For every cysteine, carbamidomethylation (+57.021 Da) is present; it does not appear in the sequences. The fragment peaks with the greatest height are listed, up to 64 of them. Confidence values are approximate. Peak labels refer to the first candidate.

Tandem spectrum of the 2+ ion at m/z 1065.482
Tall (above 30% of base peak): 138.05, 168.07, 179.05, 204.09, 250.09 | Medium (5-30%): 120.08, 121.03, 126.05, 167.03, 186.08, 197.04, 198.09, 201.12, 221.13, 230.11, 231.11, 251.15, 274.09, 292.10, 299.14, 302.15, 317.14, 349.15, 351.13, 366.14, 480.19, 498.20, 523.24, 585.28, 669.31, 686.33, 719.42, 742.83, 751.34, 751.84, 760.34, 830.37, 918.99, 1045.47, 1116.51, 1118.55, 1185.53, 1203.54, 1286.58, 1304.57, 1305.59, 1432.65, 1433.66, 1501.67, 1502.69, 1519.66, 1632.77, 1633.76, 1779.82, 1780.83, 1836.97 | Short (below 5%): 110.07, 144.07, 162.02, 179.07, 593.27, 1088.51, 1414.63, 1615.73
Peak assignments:
110.07	Imm-H
120.08	Imm-F
179.05	y(1)+
201.12	int. SL
230.11	int. TQ
250.09	y(2)+
299.14	int. STQ-H2O
317.14	int. STQ
349.15	b(3)+
351.13	y(3)+
480.19	y(4)-H2O+
498.20	y(4)+
523.24	b(11)++
585.28	b(5)+
593.27	y(5)-H2O+
669.31	b(6)-NH3+
686.33	b(6)+
751.34	b(16)-H2O++
751.84	b(16)-NH3++
760.34	b(16)++
830.37	b(8)+
1045.47	b(11)+
1088.51	a(12)+
1116.51	b(12)+
1185.53	b(13)-H2O+
1203.54	b(13)+
1286.58	b(14)-H2O+
1304.57	b(14)+
1414.63	b(15)-H2O+
1432.65	b(15)+
1433.66	b(15)+ M+1
1501.67	b(16)-H2O+
1519.66	b(16)+
1615.73	b(17)-NH3+
1632.77	b(17)+
1633.76	b(17)+ M+1
1779.82	b(18)+
1780.83	b(18)+ M+1
Putative IDs:
- GQYVHTGSSGAASTQSLFTAC	very strong, 99%
Formula: C89H136N26O33S
Share of listed intensity explained: 48%
Protein match: Fructose-bisphosphate aldolase B (ALDOB, P05062)
Position in protein: 341-361
Organism: Homo sapiens
Precursor neutral mass: 2128.949 Da
Stretches of unproven order: G1-Y3, V4-H5, G7-S8, S9-A11

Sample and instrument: The sample was prepared from Homo sapiens. Sample details: material: laser-microdissected kidney biopsy tissue (FFPE); clinical group: idiopathic nephrotic syndrome. Digestion enzyme: trypsin. The instrument in this experiment was Orbitrap Exploris 480; ions were fragmented by HCD.